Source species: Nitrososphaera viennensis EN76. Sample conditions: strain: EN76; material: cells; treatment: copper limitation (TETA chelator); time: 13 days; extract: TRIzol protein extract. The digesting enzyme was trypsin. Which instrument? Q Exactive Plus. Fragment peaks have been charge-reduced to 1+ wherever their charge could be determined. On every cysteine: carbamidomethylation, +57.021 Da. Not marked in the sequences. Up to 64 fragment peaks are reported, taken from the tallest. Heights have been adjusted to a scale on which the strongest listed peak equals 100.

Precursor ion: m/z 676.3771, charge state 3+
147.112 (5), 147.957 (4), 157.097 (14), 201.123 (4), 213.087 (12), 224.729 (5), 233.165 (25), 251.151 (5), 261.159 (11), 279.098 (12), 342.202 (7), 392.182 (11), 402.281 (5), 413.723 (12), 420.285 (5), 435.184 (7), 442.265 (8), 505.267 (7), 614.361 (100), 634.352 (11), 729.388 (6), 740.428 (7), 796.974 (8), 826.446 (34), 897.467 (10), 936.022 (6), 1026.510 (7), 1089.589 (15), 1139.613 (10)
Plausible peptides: {"GVYDILVKIEAPDPDRVK": "99%"}
Elemental formula: C92H151N23O28
Mass error: -0.2 ppm
Bond coverage: 12 of 17
Protein: Transcriptional regulator, AsnC family (Modular protein) (NVIE_027120, A0A060HPC8)
Protein positions: 54-71
Organism: Nitrososphaera viennensis
Order not fixed by the main ion series: G1-V2, Y3-D4, L6-V7, P14-D15, R16-V17
Identified fragments: y5 = 614.36 | y7 = 826.45 | b2 = 157.10 | internal YD = 279.10 | y7++ = 413.72 | internal PD = 213.09 | internal YDI = 392.18 | y11++ = 634.35 | y8 = 897.47 | y10 = 1139.61 | y14++ = 796.97 | internal KIEA = 442.27 | y13++ = 740.43 | internal DIL = 342.20 | internal YDIL = 505.27 | y9 = 1026.51 | b4 = 435.18 | y6 = 729.39 | y16++ = 936.02 | y3 = 402.28 | y1 = 147.11